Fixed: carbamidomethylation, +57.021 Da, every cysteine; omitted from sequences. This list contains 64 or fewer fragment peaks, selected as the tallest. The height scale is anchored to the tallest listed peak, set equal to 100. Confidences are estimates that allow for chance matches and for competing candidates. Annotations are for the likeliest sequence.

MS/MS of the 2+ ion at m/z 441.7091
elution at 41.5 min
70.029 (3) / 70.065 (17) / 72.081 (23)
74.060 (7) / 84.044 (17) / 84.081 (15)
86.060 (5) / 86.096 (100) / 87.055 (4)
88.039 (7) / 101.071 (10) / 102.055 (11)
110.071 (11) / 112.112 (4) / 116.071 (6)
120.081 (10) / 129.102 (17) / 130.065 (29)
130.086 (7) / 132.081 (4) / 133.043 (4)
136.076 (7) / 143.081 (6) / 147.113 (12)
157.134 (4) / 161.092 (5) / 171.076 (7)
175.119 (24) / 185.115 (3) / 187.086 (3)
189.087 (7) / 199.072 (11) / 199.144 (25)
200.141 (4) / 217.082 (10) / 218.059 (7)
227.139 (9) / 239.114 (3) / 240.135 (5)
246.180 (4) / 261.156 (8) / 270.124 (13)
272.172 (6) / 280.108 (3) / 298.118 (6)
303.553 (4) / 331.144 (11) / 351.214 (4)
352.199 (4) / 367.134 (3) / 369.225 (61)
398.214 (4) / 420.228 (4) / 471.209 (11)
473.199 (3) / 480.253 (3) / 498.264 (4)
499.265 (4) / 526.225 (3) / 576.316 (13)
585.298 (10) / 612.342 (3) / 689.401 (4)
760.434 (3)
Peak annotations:
y1 175.119
y2 272.172
y3 369.225
y4 498.264
y5 585.298
b2 298.118
y3-H2O 351.214
y3-NH3 352.199
y4-H2O 480.253
b2-H2O 280.108
a1 84.044
a2 270.124
imm P 70.065
imm Q 101.071
imm E 102.055
Match: [Gln->pyro-Glu]-QWSEPPR (confidence 0.99)
Mods: cyclisation to pyroglutamate on the N-terminus | Theoretical neutral mass: 881.4032 Da | Mass error: +0.5 ppm | Source protein: Complement factor H-related protein 5 (CFHR5, Q9BXR6) | Location: 496-502 | Organism: Homo sapiens | Neutral mass: 881.404 Da | Stretches of unproven order: Q1-W2

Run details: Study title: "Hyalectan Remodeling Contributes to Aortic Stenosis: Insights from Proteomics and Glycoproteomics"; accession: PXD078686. The sample originates from Homo sapiens. Conditions of this sample: material: aortic valve leaflet; extract: 4 M guanidine hydrochloride extract (core matrisome), deglycosylated. Enzymatic digestion was performed using trypsin. These are HCD spectra acquired on Q Exactive HF.